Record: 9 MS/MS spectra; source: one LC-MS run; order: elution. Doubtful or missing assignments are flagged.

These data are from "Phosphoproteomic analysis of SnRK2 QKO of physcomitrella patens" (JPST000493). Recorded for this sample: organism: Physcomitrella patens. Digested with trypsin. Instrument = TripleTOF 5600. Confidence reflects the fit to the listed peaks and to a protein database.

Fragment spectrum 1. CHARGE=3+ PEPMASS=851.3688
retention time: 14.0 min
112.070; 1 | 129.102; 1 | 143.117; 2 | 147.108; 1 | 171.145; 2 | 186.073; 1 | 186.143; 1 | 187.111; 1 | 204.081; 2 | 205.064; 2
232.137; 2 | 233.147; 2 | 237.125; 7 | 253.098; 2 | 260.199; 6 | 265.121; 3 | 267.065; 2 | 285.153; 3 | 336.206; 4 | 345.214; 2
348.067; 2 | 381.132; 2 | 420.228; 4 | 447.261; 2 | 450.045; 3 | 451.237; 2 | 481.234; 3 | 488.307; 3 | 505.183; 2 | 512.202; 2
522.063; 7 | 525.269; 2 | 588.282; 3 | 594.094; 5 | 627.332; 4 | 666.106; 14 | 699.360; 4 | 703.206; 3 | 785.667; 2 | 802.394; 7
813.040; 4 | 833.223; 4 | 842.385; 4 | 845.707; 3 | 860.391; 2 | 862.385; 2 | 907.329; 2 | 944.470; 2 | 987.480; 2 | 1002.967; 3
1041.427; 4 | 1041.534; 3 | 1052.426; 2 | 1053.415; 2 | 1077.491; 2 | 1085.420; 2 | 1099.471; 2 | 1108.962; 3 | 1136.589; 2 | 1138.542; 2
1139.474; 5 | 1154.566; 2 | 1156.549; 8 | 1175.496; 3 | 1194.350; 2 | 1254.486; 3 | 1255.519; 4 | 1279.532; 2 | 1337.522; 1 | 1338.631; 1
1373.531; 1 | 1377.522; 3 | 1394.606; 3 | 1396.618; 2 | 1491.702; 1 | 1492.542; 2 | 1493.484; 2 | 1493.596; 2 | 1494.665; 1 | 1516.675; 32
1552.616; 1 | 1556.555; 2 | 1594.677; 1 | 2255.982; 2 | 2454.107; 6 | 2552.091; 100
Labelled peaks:
ion	m/z
y2 +LK	260.20
y4 +DI	488.31
y9	1085.42
y11 +YE	1377.52
y19^2+	1108.96
b3 +VVH	336.21
b4 +D	451.24
b8	860.39
b9^2+ +T	481.23
b11^2+ +VD	588.28
b12 +Y	1338.63
y9-H3PO4	987.48
y12-H3PO4	1394.61
y20-H3PO4	2255.98
b8-H2O	842.39
b19-H3PO4^2+	1041.43
p-NH3^3+	845.71
Ranked matches:
- VVHDGQSHTVDYES(ph)DEGEDILK, 0.90
Peptide ends: one end was not made by the enzyme
Order not fixed by the main ion series: V1-H3, G5-H8, V10-D11, S14-E18, D19-I20, L21-K22

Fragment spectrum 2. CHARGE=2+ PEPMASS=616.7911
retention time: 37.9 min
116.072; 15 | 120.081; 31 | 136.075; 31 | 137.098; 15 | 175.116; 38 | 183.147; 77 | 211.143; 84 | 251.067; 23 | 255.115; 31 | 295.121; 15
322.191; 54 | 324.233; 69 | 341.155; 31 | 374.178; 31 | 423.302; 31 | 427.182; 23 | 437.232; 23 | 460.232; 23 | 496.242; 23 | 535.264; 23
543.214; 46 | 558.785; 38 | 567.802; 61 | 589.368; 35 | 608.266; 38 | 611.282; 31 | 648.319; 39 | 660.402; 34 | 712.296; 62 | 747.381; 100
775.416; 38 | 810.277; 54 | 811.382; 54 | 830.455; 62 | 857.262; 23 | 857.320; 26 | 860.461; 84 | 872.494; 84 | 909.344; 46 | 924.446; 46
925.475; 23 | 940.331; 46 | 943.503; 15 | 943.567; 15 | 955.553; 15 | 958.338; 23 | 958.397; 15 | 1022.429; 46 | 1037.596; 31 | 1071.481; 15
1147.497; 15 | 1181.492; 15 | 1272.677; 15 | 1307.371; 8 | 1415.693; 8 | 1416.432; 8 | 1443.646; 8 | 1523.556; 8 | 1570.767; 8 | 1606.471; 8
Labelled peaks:
ion	m/z
y1 +R	175.12
y2 +F	322.19
y6	810.28
y7 +V	909.34
y8 +L	1022.43
b2 +PL	211.14
b3 +L	324.23
b4 +V	423.30
y6-H3PO4	712.30
y7-H3PO4	811.38
y8-H3PO4	924.45
a2	183.15
p-H3PO4^2+	567.80
p-NH3^2+	608.27
imm. F	120.08
Ranked matches:
- PLLVSM(ox)SS(ph)FR, 0.55
- PLLVSM(ox)S(ph)SFR, 0.30
- PLLVS(ph)M(ox)SSFR, 0.15

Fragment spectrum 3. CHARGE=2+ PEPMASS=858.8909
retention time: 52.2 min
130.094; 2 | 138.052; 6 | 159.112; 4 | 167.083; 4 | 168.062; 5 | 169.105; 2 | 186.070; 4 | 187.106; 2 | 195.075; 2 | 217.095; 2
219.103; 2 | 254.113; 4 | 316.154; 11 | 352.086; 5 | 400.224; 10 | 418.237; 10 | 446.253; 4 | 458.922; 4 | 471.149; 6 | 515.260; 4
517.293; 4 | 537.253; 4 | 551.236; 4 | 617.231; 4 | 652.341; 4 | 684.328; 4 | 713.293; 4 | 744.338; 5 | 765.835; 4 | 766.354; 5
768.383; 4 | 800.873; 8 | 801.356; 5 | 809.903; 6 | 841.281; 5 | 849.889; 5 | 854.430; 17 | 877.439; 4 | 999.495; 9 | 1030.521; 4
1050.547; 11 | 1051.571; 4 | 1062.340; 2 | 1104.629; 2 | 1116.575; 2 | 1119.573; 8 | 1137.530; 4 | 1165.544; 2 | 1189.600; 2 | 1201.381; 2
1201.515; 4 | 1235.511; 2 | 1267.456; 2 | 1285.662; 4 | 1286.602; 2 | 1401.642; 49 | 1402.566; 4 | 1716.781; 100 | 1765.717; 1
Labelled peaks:
ion	m/z
y4	446.25
y5 +A	517.29
y8 +SSY	854.43
y10 +PV	1050.55
y13 +PSS(ph)	1401.64
y14^2+ +E	765.84
b2 +SV	187.11
b3 +E	316.15
y11-H3PO4	1119.57
y13-H3PO4^2+	652.34
a2	159.11
p-H3PO4^2+	809.90
p-H2O^2+	849.89
Ranked matches:
- SVEPSS(ph)PVSSYADALK, 0.45

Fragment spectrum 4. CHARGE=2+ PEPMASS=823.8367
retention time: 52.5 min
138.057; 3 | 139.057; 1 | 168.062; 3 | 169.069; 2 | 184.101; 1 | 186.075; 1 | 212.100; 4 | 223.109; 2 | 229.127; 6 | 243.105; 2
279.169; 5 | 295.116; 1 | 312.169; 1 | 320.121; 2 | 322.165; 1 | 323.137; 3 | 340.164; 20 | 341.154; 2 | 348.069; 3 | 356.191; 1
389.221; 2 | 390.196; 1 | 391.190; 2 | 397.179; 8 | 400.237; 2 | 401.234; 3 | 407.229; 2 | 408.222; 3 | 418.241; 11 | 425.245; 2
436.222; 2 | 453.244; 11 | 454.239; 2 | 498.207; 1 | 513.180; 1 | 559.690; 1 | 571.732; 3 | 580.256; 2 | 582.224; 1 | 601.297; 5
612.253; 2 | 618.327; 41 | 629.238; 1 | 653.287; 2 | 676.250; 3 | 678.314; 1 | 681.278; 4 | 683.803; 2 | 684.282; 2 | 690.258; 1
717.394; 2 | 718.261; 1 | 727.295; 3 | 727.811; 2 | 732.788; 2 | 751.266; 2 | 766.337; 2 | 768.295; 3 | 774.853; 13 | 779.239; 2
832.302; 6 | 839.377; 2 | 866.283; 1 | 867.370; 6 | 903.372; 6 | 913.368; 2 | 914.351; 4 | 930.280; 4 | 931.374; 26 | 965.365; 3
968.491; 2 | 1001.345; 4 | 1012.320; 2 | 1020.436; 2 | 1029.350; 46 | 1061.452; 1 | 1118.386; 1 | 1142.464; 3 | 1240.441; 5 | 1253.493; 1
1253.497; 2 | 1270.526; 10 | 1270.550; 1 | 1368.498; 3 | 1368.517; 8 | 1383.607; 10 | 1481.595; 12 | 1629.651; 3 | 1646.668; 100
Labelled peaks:
ion	m/z
y2 +LF	279.17
y3 +Q	407.23
y5 +PN	618.33
y6 +V	717.39
y8 +HN	968.49
b7	930.28
b8 +V	1029.35
b10 +PN	1240.44
b11 +Q	1368.50
b12 +L	1481.60
y3-H2O	389.22
y3-NH3	390.20
y5-NH3	601.30
b3-H3PO4	320.12
b6-H3PO4	718.26
b7-H3PO4	832.30
b7-CH4SO	866.28
b8-H3PO4	931.37
b8-NH3	1012.32
b10-H3PO4	1142.46
b10-H3PO4^2+	571.73
b11-H3PO4	1270.53
b11-NH3^2+	676.25
b12-H3PO4	1383.61
b12-NH3^2+	732.79
a2	223.11
p-H3PO4^2+	774.85
p	1646.67
internal PNQ	340.16
internal NQL	356.19
internal PNQL	453.24
Ranked matches:
- SYS(ph)NM(ox)HNVPNQLF, 0.55
- S(ph)YSNM(ox)HNVPNQLF, 0.45

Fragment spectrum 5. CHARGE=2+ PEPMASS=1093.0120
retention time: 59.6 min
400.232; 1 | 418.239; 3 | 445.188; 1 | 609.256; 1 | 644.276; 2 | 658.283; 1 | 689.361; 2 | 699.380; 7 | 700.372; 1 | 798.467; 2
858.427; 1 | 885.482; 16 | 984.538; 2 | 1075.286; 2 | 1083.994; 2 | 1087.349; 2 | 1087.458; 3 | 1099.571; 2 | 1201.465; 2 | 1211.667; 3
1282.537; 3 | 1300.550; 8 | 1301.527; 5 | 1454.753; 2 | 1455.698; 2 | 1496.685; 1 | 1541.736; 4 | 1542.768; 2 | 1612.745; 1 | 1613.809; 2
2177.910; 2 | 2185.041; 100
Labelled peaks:
ion	m/z
y7	689.36
y9 +PV	885.48
y10 +V	984.54
y12 +IN	1211.67
y14 +S(ph)Y	1541.74
y15 +A	1612.75
b4	445.19
b6 +QA	644.28
b10	1201.47
b11 +V	1300.55
b13 +PV	1496.69
b11-H2O	1282.54
b14-H3PO4	1455.70
p-H2O^2+	1083.99
Ranked matches:
- LSEDQAS(ph)YINVPVGGPYKPA, 0.60
- LSEDQASY(ph)INVPVGGPYKPA, 0.30

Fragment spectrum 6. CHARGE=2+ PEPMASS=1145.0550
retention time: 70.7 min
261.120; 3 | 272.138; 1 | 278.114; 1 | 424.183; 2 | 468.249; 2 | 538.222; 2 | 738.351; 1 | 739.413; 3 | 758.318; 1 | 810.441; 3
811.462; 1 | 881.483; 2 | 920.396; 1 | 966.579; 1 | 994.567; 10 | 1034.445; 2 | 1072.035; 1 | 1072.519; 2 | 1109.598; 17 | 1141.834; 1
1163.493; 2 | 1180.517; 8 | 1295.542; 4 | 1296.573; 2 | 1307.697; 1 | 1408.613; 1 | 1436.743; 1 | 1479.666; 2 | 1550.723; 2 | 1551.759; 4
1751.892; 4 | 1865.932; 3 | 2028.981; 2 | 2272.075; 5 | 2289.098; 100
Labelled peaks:
ion	m/z
y2 +NQ	261.12
y3 +Y	424.18
y4 +N	538.22
y6 +SL	738.35
y10	1180.52
y11 +D	1295.54
y12 +L	1408.61
y13 +A	1479.67
y14 +A	1550.72
b2 +DR	272.14
b4 +PV	468.25
b7 +GTI	739.41
b8 +A	810.44
b9 +A	881.48
b10 +L	994.57
b11 +D	1109.60
b13 +PT	1307.70
b14 +E	1436.74
b15 +D	1551.76
b17 +SL	1751.89
b18 +N	1865.93
b19 +Y	2028.98
b20^2+ +N	1072.04
y10-NH3	1163.49
a10	966.58
p	2289.10
internal NY	278.11
Ranked matches:
- DRPVGTIAALDPTEDSLNYNQ, 0.99
Peptide ends: one end was not made by the enzyme
Order not fixed by the main ion series: D1-R2, P3-V4, G5-I7, P12-T13, S16-L17

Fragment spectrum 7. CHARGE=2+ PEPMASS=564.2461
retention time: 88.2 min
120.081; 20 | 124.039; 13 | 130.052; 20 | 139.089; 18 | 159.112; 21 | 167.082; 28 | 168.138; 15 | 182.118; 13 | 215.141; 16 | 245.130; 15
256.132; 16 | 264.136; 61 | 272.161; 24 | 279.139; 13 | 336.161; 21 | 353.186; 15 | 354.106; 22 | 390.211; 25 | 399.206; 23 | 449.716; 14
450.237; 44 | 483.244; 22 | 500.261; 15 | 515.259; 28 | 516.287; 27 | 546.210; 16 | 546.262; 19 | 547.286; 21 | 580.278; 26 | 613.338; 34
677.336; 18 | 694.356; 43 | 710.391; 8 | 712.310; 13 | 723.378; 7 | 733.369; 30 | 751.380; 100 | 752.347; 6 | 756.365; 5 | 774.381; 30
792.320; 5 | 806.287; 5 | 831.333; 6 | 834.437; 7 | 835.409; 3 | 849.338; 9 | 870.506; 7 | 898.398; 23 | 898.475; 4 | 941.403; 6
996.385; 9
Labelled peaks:
ion	m/z
y2 +M(ox)L	279.14
y3 +G	336.16
y5 +PF	580.28
y6 +P	677.34
y7 +P	774.38
b3 +SVS(ph)	354.11
b7	792.32
b8 +G	849.34
b9 +M(ox)	996.39
y3-CH4SO	272.16
b3-H3PO4	256.13
b4-H3PO4	353.19
b5-H3PO4	450.24
b6-H3PO4	547.29
b7-H3PO4	694.36
b8-H3PO4	751.38
b8-H2O	831.33
b9-H3PO4	898.40
a2	159.11
p-H3PO4^2+	515.26
internal PF	245.13
imm. F	120.08
Ranked matches:
- SVS(ph)PPPFGM(ox)L, 0.55
- S(ph)VSPPPFGM(ox)L, 0.45

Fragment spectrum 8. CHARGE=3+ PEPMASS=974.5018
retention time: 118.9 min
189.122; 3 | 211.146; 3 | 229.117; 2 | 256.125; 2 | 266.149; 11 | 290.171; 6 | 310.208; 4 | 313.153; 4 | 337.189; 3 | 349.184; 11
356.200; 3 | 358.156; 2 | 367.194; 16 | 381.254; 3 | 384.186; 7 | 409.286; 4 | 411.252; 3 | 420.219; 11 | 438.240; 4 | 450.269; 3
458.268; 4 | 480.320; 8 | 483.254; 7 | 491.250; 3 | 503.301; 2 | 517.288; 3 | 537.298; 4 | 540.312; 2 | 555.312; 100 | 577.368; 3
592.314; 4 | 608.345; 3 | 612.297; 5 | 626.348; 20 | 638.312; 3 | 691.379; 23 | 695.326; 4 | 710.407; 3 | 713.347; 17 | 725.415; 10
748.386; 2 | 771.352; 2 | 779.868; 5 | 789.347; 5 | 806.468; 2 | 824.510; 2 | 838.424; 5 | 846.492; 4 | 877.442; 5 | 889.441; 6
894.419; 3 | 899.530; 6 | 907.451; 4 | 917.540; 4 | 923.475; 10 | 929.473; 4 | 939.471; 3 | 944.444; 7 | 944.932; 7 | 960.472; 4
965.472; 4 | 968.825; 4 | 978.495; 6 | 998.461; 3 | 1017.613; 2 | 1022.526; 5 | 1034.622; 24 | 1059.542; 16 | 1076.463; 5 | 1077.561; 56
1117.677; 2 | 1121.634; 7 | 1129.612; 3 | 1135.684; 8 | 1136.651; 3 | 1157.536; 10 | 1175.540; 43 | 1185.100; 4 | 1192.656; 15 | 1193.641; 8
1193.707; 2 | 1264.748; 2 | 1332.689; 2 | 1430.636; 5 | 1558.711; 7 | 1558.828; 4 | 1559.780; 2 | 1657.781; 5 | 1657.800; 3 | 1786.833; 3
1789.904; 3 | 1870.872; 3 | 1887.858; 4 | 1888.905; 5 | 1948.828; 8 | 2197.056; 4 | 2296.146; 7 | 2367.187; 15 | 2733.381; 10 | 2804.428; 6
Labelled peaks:
ion	m/z
y2 +AV	189.12
y3 +T	290.17
y5 +PA	458.27
y6 +P	555.31
y7 +A	626.35
y8 +V	725.42
y11 +PIV	1034.62
y12 +T	1135.68
b8	789.35
b11 +GET	1076.46
b12 +V	1175.54
b15 +PSA	1430.64
b17 +GA	1558.71
b18 +V	1657.78
b19 +E	1786.83
b20 +T	1887.86
b23 +PIV	2197.06
b24 +V	2296.15
b25 +A	2367.19
b29	2733.38
b30 +A	2804.43
y6-H2O	537.30
y7-H2O	608.35
y9-H2O	806.47
y12-H2O	1117.68
b4-H3PO4	337.19
b7-H3PO4	592.31
b8-H3PO4	691.38
b8-H2O	771.35
b9-H3PO4	748.39
b10-H3PO4	877.44
b11-H3PO4	978.50
b12-H3PO4	1077.56
b12-H2O	1157.54
b15-H3PO4	1332.69
b18-H3PO4	1559.78
b20-H3PO4	1789.90
p-NH3^3+	968.83
internal PI	211.15
internal VE	229.12
internal APP	266.15
internal PSAGA	384.19
internal PIVVA	480.32
internal PSAGAV	483.25
internal PIVVAP	577.37
Ranked matches:
- VAS(ph)PPTGVGETVPSAGAVETPIVVAPPATAV, 0.85
- VASPPT(ph)GVGETVPSAGAVETPIVVAPPATAV, 0.15
Peptide ends: one end was not made by the enzyme
Order not fixed by the main ion series: V1-V8, G9-T11, P13-A15, G16-A17, P21-V23, P27-A28

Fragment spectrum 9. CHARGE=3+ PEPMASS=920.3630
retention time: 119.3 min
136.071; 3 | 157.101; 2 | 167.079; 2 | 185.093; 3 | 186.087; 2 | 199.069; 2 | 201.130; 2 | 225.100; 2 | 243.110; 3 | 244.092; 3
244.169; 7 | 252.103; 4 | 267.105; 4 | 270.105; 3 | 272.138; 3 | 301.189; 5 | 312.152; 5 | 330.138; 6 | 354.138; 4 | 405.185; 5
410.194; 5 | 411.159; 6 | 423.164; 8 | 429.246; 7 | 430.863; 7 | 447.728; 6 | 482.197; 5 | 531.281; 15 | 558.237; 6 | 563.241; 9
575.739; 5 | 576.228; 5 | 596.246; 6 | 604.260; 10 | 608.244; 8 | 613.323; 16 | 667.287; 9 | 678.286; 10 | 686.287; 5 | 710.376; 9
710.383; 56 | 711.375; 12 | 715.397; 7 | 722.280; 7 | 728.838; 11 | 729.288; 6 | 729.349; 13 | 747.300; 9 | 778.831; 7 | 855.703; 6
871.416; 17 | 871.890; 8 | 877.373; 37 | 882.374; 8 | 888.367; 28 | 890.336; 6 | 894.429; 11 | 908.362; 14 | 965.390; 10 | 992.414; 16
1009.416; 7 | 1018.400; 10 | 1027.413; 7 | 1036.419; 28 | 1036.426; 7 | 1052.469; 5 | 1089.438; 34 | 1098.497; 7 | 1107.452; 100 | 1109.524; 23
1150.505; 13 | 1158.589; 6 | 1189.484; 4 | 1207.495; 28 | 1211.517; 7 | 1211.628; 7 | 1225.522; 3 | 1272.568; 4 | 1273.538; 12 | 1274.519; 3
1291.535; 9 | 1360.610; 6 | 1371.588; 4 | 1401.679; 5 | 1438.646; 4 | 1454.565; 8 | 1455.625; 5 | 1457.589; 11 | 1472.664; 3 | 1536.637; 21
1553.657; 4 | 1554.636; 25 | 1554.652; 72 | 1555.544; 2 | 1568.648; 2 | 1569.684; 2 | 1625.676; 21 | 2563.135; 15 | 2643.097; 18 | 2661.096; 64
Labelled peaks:
ion	m/z
y2 +PK	244.17
y3 +G	301.19
y5 +GA	429.25
y7 +PS	613.32
y8 +P	710.38
y9 +S(ph)	877.37
y10 +D	992.41
y12^2+ +GT	575.74
y13 +G	1207.50
y13^2+	604.26
y15 +SY	1457.59
y15^2+	729.29
y16 +P	1554.65
y17 +A	1625.68
y23^2+	1027.41
y10-H3PO4	894.43
y10-H3PO4^2+	447.73
y13-H3PO4	1109.52
y13-H2O	1189.48
y14-H3PO4	1272.57
y16-H2O	1536.64
y16-H3PO4^2+	728.84
internal GGA	186.09
internal QGG	243.11
internal GGE	244.09
internal PSYGGT	563.24
Ranked matches:
- M(ox)Y(ph)QGGAGGGEGAAPSYGGTDS(ph)PPSGAGPK as its M+2 isotope, 0.90
Order not fixed by the main ion series: M1-A6, G7-A12, S15-Y16, G18-T19, P23-S24, G25-A26, P28-K29